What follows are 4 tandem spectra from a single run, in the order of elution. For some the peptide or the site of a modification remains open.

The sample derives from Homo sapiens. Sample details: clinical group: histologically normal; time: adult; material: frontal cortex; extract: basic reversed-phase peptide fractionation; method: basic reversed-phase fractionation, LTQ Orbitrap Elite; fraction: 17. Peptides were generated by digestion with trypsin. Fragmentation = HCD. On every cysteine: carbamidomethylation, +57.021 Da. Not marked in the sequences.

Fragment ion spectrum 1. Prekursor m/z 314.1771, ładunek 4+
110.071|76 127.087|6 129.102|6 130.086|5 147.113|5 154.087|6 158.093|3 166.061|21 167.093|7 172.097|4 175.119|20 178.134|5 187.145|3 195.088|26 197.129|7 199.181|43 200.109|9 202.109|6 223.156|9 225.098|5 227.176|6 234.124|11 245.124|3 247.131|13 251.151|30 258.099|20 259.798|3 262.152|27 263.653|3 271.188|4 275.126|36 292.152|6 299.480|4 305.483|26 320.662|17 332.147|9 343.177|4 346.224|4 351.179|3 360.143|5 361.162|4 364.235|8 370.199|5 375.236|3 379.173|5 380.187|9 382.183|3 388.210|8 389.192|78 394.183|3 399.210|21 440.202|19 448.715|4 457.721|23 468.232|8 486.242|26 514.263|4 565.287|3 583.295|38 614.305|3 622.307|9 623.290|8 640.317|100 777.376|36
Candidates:
#1 ILIHHGPSHSR | 99%
Backbone bonds with an ion: 9 of 10 | Source protein: Ankyrin repeat and sterile alpha motif domain-containing protein 1B (ANKS1B, Q7Z6G8)
Annotation: immonium H 110.071; y1-NH3 158.093; int(HG-CO) 167.093; y1 175.119; int(HG) 195.088; a2 199.181; y3++ 200.109; int(IH-CO) 223.156; int(SH) 225.098; b2 227.176; y2-NH3 245.124; int(HH-CO) 247.131; int(IH) 251.151; y7+++ 259.798; y2 262.152; int(HH) 275.126; y5++ 292.152; y8+++ 305.483; y6++ 320.662; int(HHG) 332.147; y9+++ 343.177; int(LIH) 364.235; int(HGPS) 379.173; y7-H2O++ 380.187; y3-NH3 382.183; int(IHH) 388.210; y7++ 389.192; y3 399.210; y8-H2O++ 448.715; y8++ 457.721; y4-H2O 468.232; y4 486.242; y9++ 514.263; y5-H2O 565.287; y5 583.295; y6-H2O 622.307; y6-NH3 623.290; y6 640.317; y7 777.376

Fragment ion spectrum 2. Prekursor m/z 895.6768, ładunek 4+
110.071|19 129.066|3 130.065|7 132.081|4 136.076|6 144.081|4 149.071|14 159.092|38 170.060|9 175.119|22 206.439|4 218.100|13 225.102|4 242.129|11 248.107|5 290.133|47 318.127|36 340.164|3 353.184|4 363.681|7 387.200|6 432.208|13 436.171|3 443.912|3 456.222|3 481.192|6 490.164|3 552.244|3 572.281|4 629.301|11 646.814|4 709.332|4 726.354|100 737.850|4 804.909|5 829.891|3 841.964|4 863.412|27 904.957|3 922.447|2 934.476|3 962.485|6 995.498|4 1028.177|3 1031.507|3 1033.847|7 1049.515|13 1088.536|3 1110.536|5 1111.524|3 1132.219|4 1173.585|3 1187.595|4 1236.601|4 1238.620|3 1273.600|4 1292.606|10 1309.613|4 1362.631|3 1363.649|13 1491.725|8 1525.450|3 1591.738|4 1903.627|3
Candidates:
#1 WMYPSDRPLQSNDKEQLQAGWSVHPGGQPDR | 90%
Backbone bonds with an ion: 14 of 30 | Source protein: Rabphilin-3A (RPH3A, Q9Y2J0)
Annotation: immonium H 110.071; int(AG) 129.066; immonium Y 136.076; immonium W 159.092; y1 175.119; a2 290.133; b2 318.127; int(PGGQ) 340.164; y7++ 363.681; y3 387.200; y8++ 432.208; int(PSDR) 456.222; b3 481.192; int(PGGQPD) 552.244; y5 572.281; y6 629.301; y12++ 646.814; y7-NH3 709.332; y7 726.354; y14-NH3++ 737.850; y8 863.412; y17-H2O++ 922.447; y9 962.485; y18++ 995.498; y10-H2O 1031.507; y28+++ 1033.847; y10 1049.515; y12 1292.606; b22++ 1309.613; y13 1363.649; y14 1491.725

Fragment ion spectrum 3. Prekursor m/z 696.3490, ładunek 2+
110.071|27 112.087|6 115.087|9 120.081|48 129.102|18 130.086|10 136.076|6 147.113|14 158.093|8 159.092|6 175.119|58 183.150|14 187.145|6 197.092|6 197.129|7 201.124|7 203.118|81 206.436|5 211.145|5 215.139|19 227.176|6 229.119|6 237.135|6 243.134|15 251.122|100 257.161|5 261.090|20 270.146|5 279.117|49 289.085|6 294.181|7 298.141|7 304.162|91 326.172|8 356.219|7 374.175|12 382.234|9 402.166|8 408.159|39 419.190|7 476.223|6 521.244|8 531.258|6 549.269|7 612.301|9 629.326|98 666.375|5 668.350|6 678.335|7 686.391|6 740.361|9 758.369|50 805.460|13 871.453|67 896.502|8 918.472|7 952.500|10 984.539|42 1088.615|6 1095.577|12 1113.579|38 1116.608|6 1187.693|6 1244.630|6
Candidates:
#1 FMELLEPLN[Deamidated]ER | 99%
Backbone bonds with an ion: 9 of 10 | Source protein: Spectrin beta chain, non-erythrocytic 1 (SPTBN1, Q01082)
Annotation: immonium R-NH3 112.087; immonium F 120.081; y1-NH3 158.093; y1 175.119; int(PL-CO) 183.150; int(LN[Deamidated]-CO) 201.124; int(PL) 211.145; int(EL-CO) 215.139; int(LL) 227.176; int(LN[Deamidated]) 229.119; int(EL) 243.134; a2 251.122; int(ME) 261.090; b2 279.117; y2 304.162; int(PLN[Deamidated]) 326.172; int(ELL) 356.219; int(MEL) 374.175; y3-NH3 402.166; b3 408.159; y3 419.190; b4 521.244; y5-NH3 612.301; y5 629.326; y6-H2O 740.361; y6 758.369; y7 871.453; y8 984.539; y9-H2O 1095.577; y9 1113.579; y10 1244.630

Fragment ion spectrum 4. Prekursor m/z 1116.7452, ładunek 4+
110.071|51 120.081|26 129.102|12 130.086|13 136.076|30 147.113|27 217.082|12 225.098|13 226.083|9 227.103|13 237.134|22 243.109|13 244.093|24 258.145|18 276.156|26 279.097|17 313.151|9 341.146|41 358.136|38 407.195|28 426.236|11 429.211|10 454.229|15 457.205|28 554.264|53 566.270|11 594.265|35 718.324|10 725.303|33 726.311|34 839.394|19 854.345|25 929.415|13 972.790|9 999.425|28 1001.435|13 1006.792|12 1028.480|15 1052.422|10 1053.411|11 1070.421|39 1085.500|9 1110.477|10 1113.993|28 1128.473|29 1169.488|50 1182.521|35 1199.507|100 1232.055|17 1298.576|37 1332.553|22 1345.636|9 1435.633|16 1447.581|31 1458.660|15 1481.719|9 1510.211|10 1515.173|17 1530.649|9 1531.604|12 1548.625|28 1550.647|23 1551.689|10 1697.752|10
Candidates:
#1 NQN[Deamidated]VHMESEVYDTPENIVHGSGSQLFDHVAECLGDFMEK | 75%
#2 N[Deamidated]QNVHMESEVYDTPENIVHGSGSQLFDHVAECLGDFMEK | 10%
#3 NQ[Deamidated]NVHMESEVYDTPENIVHGSGSQLFDHVAECLGDFMEK | 10%
Source protein: Hexokinase-1 (HK1, P19367)
Annotation (first sequence): immonium H 110.071; immonium F 120.081; y1-H2O 129.102; y1-NH3 130.086; immonium Y 136.076; y1 147.113; int(ES) 217.082; b2-H2O 225.098; b2-NH3 226.083; int(PE) 227.103; int(VH) 237.134; b2 243.109; int(QN[Deamidated]) 244.093; y2-H2O 258.145; y2 276.156; int(YD) 279.097; int(PEN) 341.146; b3 358.136; y3 407.195; a4 429.211; int(PENI) 454.229; b4 457.205; y4 554.264; a5 566.270; b5 594.265; y12++ 718.324; b6 725.303; y6 726.311; y7 839.394; b7 854.345; y26+++ 972.790; y8 999.425; b17++ 1001.435; b9-H2O 1052.422; b9 1070.421; y20++ 1113.993; y9 1128.473; b10 1169.488; y21++ 1182.521; y10 1199.507; y22++ 1232.055; y11 1298.576; b11 1332.553; y12 1435.633; b12 1447.581; y26++ 1458.660; b27++ 1515.173; b13-NH3 1531.604; b13 1548.625; y13 1550.647